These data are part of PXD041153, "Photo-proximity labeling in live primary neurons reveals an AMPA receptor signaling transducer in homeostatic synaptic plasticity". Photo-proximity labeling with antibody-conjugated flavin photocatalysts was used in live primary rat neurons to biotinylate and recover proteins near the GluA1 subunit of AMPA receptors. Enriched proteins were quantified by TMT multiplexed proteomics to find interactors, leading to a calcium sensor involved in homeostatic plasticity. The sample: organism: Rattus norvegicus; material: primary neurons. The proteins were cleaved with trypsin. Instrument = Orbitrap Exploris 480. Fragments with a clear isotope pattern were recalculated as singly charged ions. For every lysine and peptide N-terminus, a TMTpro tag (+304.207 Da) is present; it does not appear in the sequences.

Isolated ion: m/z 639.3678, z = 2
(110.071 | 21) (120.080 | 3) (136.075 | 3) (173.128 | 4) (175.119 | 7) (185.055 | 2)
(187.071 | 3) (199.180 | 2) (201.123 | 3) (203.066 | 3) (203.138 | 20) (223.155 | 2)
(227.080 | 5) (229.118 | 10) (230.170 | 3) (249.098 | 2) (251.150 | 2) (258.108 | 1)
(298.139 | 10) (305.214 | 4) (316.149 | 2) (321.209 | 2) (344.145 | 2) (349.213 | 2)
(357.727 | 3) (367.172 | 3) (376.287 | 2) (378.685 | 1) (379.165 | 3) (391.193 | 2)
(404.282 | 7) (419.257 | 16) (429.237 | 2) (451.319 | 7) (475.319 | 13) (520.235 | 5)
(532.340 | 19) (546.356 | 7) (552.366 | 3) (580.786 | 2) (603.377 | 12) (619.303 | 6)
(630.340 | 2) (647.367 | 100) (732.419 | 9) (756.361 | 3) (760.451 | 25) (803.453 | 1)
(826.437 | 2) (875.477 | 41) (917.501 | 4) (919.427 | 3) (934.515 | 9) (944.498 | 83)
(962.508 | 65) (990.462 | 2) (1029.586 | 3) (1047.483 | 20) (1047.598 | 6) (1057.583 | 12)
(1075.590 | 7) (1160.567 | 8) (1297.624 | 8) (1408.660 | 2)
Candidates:
1. NLDLDSIIA (99%)
Modified residues: only the fixed ones; Chemical formula: C50[13C]7H97N11[15N]2O19; Mass error: +0.9 ppm; Specificity: one end was not made by the enzyme
Annotation:
* 203.138 = y2
* 419.257 = b1
* 532.340 = b2
* 647.367 = b3
* 760.451 = b4
* 875.477 = b5
* 962.508 = b6
* 1075.590 = b7
* 630.340 = b3-NH3
* 944.498 = b6-H2O
* 1057.583 = b7-H2O
* 934.515 = a6
* 1047.598 = a7
* 173.128 = internal SI-CO
* 185.055 = internal DS-H2O
* 201.123 = internal SI
* 203.066 = internal DS
* 229.118 = internal LD
* 298.139 = internal LDS-H2O
* 316.149 = internal LDS
* 344.145 = internal DLD
* 305.214 = whole tag